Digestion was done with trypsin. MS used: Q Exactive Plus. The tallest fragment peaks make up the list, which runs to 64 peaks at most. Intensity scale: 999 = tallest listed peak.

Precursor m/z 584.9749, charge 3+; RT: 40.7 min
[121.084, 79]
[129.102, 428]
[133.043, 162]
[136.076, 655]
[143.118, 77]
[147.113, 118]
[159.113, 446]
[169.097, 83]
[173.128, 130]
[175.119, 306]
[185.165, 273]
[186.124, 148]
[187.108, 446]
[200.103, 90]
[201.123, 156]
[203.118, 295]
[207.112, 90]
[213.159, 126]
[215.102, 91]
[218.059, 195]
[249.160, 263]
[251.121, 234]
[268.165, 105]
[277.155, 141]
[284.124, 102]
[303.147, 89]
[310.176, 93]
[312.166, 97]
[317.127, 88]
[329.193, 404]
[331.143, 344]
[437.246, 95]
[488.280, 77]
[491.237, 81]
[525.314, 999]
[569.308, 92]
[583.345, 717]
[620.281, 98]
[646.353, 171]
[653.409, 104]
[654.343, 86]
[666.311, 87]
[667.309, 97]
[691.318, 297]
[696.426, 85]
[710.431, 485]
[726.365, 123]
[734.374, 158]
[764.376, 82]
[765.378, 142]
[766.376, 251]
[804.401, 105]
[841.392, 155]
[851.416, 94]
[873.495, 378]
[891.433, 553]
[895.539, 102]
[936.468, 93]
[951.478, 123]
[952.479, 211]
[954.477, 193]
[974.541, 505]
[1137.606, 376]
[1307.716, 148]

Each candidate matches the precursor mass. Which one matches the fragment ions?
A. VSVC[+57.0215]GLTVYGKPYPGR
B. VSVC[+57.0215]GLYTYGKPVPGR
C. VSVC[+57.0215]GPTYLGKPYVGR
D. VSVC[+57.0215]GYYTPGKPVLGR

Best fit: B
The b and y ions that match come to 7 for A, 13 for B, 4 for C and 4 for D.

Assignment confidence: very strong
Annotated peaks: y5 = 525.314; imm. Y = 136.076; y9 = 974.541; y7 = 710.431; a2 = 159.113; b2 = 187.108; y3 = 329.193; y8 = 873.495; y10 = 1137.606; internal C[+57.0215]GL = 331.143; y1 = 175.119; internal LY-CO = 249.160; internal C[+57.0215]G = 218.059; imm. C(cam) = 133.043; y13++ = 734.374; internal GK = 186.124; y12 = 1307.716; internal LY = 277.155; b3-H2O = 268.165; y6 = 653.409; y3-NH3 = 312.166; y8++ = 437.246; y10++ = 569.308; internal VC[+57.0215]G = 317.127; b2-H2O = 169.097